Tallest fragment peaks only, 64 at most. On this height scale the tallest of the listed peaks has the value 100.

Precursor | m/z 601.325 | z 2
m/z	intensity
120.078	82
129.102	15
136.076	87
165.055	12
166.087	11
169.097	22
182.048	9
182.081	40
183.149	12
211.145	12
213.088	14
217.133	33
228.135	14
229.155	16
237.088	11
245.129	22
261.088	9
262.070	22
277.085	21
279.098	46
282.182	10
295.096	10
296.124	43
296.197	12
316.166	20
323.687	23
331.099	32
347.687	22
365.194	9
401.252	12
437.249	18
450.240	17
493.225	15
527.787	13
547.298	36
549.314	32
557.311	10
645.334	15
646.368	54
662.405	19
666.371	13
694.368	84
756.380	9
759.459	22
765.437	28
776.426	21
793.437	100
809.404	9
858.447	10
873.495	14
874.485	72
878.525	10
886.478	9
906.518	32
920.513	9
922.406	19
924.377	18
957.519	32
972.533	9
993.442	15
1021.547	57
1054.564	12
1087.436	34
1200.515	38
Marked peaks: 182.081 y_1, 296.124 y_2, 645.334 y_5, 886.478 y_7, 957.519 y_8, 1054.564 y_9, 527.787 y_9++, 245.129 b_2, 316.166 b_3, 557.311 b_5, 694.368 b_6, 347.687 b_6++, 793.437 b_7, 906.518 b_8, 279.098 y_2-NH3, 217.133 a_2, 666.371 a_6, 765.437 a_7, 878.525 a_8, 169.097 int. PA, 228.135 int. IN, 282.182 int. PAI, 365.194 int. QHV, 547.298 int. PAIQH, 646.368 int. PAIQHV, 136.076 imm(Y)
Peptide candidates:
1. FPAIQHVINY, confident, 99%
Mods: none
Molecular formula: C58H84N14O14
Cleavages seen: 8 of 9
Protein: Probable ATP-dependent RNA helicase DDX41 (DDX41, Q9UJV9)
Residues: 498-507
Protein's organism: Homo sapiens
Measured neutral mass: 1200.635 Da
Stretches of unproven order: I4-Q5

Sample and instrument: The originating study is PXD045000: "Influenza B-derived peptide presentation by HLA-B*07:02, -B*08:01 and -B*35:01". The sample is from Homo sapiens. Sample details: strain: C1R.B*35:01; material: B-lymphoblastoid cells; genotype: transfected with HLA-B*35:01; treatment: uninfected; extract: HLA class I peptides immunopurified with W6/32 antibody; fraction: pool 3. No protease step here; the peptides were measured undigested. Instrument | Q Exactive.